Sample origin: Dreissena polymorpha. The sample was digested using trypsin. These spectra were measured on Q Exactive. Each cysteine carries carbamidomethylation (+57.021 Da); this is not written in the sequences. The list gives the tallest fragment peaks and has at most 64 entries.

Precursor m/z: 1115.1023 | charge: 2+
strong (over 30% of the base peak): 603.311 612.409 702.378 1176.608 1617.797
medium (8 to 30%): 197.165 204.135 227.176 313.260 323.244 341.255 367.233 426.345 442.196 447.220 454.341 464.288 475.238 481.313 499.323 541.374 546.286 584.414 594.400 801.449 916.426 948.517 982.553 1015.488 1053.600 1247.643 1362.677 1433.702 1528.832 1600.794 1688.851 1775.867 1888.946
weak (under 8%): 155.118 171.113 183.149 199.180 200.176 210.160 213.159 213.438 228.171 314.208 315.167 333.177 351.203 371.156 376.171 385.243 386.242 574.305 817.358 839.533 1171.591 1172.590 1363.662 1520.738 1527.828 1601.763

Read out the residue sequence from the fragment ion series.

Precursor m/z 1115.1023, charge 2+, neutral mass 2228.190 Da.

y ladder, starting at 19.018 for water plus a proton, read from the C-terminus:
y2 204.135: +185.117 = a gap consistent with G + K
y3 333.177: +129.042 = E
y4 447.220: +114.043 = N
y5 546.286: +99.066 = V
y6 603.311: +57.025 = G
y7 702.378: +99.067 = V
y8 801.449: +99.071 = V
y9 948.517: +147.068 = F
y11 1176.608: +228.091 = a gap consistent with M + P, or N + N
y12 1247.643: +71.035 = A
y13 1362.677: +115.034 = D
y14 1433.702: +71.025 = A
y15 1520.738: +87.036 = S
y16 1617.797: +97.059 = P
y17 1688.851: +71.054 = A
y18 1775.867: +87.016 = S
y19 1888.946: +113.079 = L/I
Spacing between the final y ion and MH+: 340.25 = a gap, not read here

b ions: N-terminus first, starting mass one proton (1.007):
b2 228.171: +227.164 = a gap consistent with K + V
b3 341.255: +113.084 = L/I
b4 454.341: +113.086 = L/I
b5 541.374: +87.033 = S
b6 612.409: +71.035 = A
b? 982.553: +370.144 = a gap, not read here
b? 1053.600: +71.047 = A
b? 1527.828: +474.228 = a gap, not read here

Reading, N- to C-terminus: [227.164]LLSAPSADA[228.091]FVVGVNE[185.117] (unresolved stretches are given as masses). Mass does not tell L from I, so L stands for either.

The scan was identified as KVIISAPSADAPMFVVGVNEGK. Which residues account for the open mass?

227.164 Da is KV, whose residues add up to 227.163.
228.091 Da is PM, whose residues add up to 228.093.
185.117 Da is GK, whose residues add up to 185.116.
The peptide's calculated mass is 2228.187 Da.

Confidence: 99%
Labelled peaks:
y16: 1617.797
y6: 603.311
b6: 612.409
y11: 1176.608
y7: 702.378
y4: 447.220
y12: 1247.643
b3: 341.255
y18: 1775.867
b4: 454.341
a6: 584.414
y8: 801.449
a4: 426.345
b11: 1053.600
y9: 948.517
y2: 204.135
y17: 1688.851
b3-H2O: 323.244
y13: 1362.677
int(PSADA): 442.196
b6-H2O: 594.400
b5: 541.374
int(PMFV): 475.238
y5: 546.286
y19: 1888.946
y14: 1433.702
b10: 982.553
int(II): 227.176
b15 isotope: 1528.832
a3: 313.260
int(PSAD): 371.156
b2-H2O: 210.160
int(PMF): 376.171
b2: 228.171
int(IISA): 385.243
y3-H2O: 315.167
int(II-CO): 199.180
int(PMFVV): 574.305
int(IIS): 314.208
y3: 333.177
b15: 1527.828
a2: 200.176
y15: 1520.738
int(VI): 213.159